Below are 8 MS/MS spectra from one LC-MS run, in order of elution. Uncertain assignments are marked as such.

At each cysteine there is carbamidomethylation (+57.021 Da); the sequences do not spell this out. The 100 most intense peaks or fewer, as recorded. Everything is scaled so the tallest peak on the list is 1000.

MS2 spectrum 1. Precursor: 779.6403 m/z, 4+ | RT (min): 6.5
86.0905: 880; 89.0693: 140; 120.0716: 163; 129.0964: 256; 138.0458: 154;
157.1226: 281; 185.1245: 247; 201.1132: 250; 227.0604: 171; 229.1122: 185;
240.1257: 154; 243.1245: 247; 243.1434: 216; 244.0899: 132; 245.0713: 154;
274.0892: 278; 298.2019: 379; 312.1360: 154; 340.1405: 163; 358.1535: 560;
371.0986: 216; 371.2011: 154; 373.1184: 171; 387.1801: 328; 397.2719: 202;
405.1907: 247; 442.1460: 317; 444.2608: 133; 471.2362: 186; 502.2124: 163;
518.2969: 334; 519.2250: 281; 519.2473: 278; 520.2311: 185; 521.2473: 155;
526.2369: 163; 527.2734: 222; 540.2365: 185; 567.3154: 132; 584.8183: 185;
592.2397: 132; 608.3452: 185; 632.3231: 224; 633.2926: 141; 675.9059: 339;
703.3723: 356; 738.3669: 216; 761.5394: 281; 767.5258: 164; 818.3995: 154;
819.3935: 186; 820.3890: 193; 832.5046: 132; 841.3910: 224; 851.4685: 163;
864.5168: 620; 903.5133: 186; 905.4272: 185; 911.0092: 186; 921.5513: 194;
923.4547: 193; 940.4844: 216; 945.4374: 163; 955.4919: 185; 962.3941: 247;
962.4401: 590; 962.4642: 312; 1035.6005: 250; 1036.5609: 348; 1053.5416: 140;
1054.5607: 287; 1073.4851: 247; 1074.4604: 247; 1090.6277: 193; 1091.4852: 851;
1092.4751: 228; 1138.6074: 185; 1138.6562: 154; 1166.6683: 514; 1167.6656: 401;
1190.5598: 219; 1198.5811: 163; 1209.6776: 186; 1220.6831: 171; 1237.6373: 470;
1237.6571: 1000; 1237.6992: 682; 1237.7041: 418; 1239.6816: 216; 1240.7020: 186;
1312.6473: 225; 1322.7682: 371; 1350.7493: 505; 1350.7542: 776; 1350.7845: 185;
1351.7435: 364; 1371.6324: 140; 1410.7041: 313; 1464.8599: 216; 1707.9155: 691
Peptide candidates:
1. ALLVLRM[Oxidation]DGDVAILEDIVEESDALNEEK (90%)
Precursor error: -10.3 ppm | Source protein: Neuraminyllactose-binding hemagglutinin (DD751_03005, A0A496H7R6)
Identified fragments:
387.1801  y3-H2O
405.1907  y3
502.2124  y4-NH3
519.2473  y4
632.3231  y5
703.3723  y6
818.3995  y7
905.4272  y8
923.4547  y16^2+
1198.5811  b22-NH3^2+

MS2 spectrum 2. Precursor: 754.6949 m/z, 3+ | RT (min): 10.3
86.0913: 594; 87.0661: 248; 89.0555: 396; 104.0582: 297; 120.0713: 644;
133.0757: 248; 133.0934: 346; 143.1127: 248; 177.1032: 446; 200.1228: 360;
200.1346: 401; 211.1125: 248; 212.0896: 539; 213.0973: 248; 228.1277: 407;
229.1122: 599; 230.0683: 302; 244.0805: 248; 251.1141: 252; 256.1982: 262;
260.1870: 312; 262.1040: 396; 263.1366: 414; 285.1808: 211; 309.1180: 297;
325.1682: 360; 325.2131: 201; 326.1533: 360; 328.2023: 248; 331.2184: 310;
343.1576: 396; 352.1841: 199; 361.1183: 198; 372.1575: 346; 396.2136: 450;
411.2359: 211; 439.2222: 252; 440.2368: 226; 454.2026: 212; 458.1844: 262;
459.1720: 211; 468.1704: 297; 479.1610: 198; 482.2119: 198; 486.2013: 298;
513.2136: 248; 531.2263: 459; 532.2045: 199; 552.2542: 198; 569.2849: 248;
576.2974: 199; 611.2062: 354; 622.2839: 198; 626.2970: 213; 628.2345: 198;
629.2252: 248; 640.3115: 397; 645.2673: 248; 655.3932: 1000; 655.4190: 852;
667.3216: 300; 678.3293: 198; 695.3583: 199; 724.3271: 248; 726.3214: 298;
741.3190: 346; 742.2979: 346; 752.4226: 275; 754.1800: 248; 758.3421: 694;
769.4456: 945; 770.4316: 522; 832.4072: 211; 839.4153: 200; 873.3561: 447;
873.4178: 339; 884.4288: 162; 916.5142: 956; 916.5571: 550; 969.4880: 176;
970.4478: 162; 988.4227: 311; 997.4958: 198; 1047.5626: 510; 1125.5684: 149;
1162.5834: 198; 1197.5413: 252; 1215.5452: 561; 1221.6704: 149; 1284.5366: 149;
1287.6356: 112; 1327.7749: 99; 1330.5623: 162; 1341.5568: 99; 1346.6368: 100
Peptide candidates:
1. KLGMDNVDLNDMFNPNIALK (90%)
Precursor error: -24.5 ppm | Source protein: Lytic murein transglycosylase (AA973_03385, A0A1A9HBE6)
Identified fragments:
328.2023  y6^2+
655.4190  y6
695.3583  y12^2+
752.4226  y7-NH3
769.4456  y7
873.4178  b8
916.5142  y8
969.4880  b9-NH3
1047.5626  y9
1162.5834  y10
1197.5413  b11-H2O
1215.5452  b11

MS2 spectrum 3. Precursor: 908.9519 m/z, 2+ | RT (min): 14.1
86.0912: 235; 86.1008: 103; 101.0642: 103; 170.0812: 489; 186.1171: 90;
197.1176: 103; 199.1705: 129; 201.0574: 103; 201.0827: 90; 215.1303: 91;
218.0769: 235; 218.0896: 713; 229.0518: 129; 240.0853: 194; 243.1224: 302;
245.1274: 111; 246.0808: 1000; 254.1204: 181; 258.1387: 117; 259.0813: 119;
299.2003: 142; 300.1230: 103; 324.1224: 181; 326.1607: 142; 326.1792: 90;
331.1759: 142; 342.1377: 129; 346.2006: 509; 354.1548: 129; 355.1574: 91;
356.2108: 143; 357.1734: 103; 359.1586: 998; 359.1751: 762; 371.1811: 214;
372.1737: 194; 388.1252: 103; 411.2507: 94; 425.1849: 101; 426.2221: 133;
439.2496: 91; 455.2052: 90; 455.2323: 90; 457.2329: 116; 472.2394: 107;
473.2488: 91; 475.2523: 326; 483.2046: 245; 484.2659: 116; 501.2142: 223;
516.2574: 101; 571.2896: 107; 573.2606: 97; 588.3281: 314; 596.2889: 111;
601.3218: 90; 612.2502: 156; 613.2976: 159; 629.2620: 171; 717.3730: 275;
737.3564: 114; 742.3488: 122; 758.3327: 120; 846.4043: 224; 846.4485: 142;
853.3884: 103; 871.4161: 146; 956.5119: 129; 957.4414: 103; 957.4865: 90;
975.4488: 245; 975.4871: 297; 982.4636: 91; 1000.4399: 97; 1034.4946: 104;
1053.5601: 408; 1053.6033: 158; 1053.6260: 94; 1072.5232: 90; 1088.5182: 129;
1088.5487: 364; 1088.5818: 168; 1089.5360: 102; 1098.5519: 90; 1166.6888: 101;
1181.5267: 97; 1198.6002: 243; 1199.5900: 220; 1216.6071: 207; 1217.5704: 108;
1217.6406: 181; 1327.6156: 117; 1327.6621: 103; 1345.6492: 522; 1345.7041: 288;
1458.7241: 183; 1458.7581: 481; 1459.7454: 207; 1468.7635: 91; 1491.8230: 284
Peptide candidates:
1. NMILEQLEEELEAQK (99%)
Precursor error: -1.8 ppm | Source protein: Ribonuclease Y (rny, A0AB37V2D2)
Identified fragments:
331.1759  a3
359.1751  b3
372.1737  LEE internal
455.2323  b4-NH3
457.2329  y4-H2O
475.2523  y4
501.2142  LEEE internal
588.3281  y5
717.3730  y6
846.4043  y7
957.4414  y8-H2O
975.4488  y8
1088.5487  y9
1198.6002  y10-H2O
1216.6071  y10
1327.6156  y11-H2O
1345.6492  y11
1458.7241  y12

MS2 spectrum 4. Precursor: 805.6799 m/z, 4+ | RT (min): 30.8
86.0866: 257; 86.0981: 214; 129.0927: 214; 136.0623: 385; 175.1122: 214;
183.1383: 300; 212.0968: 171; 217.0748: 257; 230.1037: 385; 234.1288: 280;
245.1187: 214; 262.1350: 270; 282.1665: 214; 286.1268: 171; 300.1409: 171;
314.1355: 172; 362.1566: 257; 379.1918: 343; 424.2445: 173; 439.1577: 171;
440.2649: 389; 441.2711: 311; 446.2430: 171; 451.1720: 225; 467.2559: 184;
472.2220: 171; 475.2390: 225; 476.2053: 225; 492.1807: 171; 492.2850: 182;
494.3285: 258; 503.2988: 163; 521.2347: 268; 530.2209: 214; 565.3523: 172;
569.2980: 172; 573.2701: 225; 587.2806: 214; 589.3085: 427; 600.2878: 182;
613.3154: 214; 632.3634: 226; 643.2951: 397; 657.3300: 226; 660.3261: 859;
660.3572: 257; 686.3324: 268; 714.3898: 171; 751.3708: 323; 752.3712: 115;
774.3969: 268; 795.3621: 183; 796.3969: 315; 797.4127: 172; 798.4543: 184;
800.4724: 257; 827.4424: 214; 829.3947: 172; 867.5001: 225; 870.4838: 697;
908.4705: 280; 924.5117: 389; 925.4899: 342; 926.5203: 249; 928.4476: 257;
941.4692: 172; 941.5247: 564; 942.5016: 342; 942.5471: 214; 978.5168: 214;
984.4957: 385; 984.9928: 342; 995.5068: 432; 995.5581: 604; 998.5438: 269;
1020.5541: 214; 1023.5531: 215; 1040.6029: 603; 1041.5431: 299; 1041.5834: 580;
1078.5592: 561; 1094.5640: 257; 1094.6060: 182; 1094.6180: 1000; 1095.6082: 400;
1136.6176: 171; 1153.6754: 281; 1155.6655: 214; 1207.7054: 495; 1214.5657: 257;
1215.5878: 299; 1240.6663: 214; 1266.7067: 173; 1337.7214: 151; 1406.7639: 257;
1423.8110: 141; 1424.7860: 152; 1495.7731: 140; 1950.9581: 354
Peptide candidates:
1. APYTNLPIAVLVNGGSASASEIVAGALQDHKR (90%)
Precursor error: -4.4 ppm
Identified fragments:
86.0981  imm L/I
440.2649  y3
446.2430  y12^3+
530.2209  b5-NH3
589.3085  PYTNL internal
660.3261  b6
660.3572  y12-NH3^2+
867.5001  y7
870.4838  b8
924.5117  y8
941.5247  b9
978.5168  y9-NH3
984.4957  y20^2+
984.9928  y20^2+ M+1
995.5581  y9
1023.5531  b10-NH3
1040.6029  b10
1094.6060  y10
1136.6176  b11-NH3
1153.6754  b11
1207.7054  y11
1406.7639  b14-NH3
1423.8110  b14
1950.9581  y20-NH3

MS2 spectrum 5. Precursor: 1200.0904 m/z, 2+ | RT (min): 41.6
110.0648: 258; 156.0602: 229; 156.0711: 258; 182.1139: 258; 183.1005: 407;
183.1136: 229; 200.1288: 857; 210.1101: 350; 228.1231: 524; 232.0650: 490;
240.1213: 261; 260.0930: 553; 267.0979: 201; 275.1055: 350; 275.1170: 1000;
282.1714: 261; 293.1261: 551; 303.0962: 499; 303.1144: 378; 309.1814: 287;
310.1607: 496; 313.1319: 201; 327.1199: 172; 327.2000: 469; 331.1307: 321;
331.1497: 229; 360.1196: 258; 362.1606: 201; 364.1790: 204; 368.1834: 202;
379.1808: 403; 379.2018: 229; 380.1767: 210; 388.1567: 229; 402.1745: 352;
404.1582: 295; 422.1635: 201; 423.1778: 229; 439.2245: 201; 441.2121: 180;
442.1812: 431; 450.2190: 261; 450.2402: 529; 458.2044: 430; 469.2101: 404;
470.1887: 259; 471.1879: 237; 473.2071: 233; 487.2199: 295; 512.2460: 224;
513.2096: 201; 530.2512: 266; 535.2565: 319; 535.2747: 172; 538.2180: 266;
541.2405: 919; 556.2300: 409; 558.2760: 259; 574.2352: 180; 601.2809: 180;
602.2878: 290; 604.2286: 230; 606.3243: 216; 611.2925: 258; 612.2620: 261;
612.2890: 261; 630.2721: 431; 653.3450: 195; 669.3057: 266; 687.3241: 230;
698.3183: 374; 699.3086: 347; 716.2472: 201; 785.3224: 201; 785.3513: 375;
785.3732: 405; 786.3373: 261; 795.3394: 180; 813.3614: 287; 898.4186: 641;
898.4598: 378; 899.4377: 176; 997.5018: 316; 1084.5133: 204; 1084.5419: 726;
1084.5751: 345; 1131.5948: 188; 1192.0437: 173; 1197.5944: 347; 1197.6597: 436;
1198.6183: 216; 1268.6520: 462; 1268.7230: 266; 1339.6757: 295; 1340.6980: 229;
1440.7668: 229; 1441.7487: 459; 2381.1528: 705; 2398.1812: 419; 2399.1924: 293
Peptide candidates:
1. QVVCAASDGATAALSVISYLEHH (90%)
Precursor error: +3.1 ppm | Source protein: Thioredoxin reductase (trxB, P56431)
Identified fragments:
327.2000  b3
404.1582  y3-H2O
535.2565  y4
541.2405  b5-NH3
611.2925  b6-H2O
698.3183  y5
699.3086  b7-NH3
785.3513  y6
813.3614  b8-H2O
997.5018  y8
1084.5419  y9
1268.6520  y11
1339.6757  y12

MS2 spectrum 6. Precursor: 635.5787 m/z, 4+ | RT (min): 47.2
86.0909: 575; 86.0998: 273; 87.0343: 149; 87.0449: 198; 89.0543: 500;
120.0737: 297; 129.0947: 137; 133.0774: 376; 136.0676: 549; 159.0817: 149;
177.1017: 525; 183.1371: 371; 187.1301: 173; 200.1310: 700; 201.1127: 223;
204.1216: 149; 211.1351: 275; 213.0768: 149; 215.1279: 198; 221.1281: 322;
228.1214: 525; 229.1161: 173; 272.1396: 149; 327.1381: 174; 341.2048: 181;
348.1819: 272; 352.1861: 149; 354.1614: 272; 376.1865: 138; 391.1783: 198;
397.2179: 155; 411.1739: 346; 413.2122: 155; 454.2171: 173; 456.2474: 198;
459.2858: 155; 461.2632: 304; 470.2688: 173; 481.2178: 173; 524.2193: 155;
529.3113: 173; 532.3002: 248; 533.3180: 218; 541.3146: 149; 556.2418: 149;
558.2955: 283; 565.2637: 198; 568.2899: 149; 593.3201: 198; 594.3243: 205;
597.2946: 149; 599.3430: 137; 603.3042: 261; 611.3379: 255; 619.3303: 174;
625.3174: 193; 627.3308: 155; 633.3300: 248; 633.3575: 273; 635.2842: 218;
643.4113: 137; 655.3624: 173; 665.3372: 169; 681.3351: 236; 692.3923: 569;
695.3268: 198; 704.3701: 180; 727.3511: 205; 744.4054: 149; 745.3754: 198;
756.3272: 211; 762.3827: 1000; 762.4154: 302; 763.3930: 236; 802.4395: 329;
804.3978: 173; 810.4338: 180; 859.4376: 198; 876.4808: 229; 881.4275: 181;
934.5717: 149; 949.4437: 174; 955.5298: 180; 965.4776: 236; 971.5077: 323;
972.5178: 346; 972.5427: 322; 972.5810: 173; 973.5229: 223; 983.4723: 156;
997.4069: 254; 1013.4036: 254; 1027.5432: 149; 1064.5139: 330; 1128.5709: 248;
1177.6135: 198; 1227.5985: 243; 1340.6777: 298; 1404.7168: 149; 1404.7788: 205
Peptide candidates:
1. NIIDFFNKPMLAYPIETALNSK (90%)
Precursor error: -13.2 ppm
Identified fragments:
348.1819  y3
456.2474  b4
461.2632  y4
532.3002  y5
568.2899  y10^2+
603.3042  b5
633.3575  y6
745.3754  y7-NH3
762.3827  y7
763.3930  y7 M+1
972.5427  y9
1404.7168  b12

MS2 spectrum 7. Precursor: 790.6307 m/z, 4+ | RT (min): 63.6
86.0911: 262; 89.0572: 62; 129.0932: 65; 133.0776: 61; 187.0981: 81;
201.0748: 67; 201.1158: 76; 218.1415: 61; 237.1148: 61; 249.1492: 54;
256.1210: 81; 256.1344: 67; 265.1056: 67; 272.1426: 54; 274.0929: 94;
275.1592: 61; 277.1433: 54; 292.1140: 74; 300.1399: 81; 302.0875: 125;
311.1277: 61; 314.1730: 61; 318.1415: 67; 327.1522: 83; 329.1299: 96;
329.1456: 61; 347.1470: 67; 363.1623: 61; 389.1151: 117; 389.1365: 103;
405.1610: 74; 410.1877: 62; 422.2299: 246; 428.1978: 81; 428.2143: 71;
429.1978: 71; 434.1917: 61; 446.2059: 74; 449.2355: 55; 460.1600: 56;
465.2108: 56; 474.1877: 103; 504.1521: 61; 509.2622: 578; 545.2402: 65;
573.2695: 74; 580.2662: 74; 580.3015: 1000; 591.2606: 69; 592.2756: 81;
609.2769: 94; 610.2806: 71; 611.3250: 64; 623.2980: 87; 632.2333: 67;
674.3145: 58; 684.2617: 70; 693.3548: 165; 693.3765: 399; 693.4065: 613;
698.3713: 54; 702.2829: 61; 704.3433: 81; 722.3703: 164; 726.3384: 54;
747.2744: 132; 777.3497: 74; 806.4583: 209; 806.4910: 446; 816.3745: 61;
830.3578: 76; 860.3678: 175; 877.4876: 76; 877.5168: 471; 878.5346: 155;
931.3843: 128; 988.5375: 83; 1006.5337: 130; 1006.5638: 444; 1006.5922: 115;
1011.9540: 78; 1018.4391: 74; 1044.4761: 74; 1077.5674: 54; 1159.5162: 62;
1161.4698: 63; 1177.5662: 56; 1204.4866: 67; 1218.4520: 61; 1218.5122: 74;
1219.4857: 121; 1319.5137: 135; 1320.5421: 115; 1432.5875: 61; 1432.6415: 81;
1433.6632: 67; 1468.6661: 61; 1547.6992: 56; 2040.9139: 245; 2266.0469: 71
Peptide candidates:
1. VSSATYITGDDDKDLASADDIEALIASFGAK (90%)
Precursor error: -6.5 ppm
Identified fragments:
256.1344  b3-H2O
314.1730  IEA internal
428.2143  b5-H2O
429.1978  DIEA internal
474.1877  DDDK internal
509.2622  y5
580.3015  y6
609.2769  b6
610.2806  b6 M+1
693.4065  y7
722.3703  b7
806.4910  y8
877.5168  y9
988.5375  y10-H2O
1006.5638  y10
1011.9540  b20-H2O^2+
1468.6661  b14
2040.9139  b20

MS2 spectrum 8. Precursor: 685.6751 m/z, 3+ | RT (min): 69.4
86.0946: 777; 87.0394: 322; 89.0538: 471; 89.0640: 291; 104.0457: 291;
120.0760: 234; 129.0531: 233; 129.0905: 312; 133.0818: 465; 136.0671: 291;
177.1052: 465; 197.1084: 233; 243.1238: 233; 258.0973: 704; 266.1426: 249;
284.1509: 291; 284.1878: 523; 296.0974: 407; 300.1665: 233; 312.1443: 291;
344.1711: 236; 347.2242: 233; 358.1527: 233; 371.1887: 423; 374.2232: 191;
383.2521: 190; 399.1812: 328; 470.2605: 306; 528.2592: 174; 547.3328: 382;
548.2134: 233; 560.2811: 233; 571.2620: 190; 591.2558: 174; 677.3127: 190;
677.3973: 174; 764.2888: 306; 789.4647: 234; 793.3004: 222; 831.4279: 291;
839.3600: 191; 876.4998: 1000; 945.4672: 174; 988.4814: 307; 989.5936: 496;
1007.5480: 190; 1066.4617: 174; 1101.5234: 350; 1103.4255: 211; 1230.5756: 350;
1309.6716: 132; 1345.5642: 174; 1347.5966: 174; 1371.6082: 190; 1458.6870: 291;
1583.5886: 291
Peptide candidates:
1. GMMNICYPVISIESILSK (60%)
2. anything else (40%)
Identified fragments:
86.0946  imm L/I
347.2242  y3
547.3328  y5
789.4647  y7
876.4998  y8
989.5936  y9
1066.4617  b9

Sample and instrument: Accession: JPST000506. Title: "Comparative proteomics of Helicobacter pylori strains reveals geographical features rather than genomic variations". Sample details: organism: Helicobacter pylori. Proteolysis was carried out with trypsin.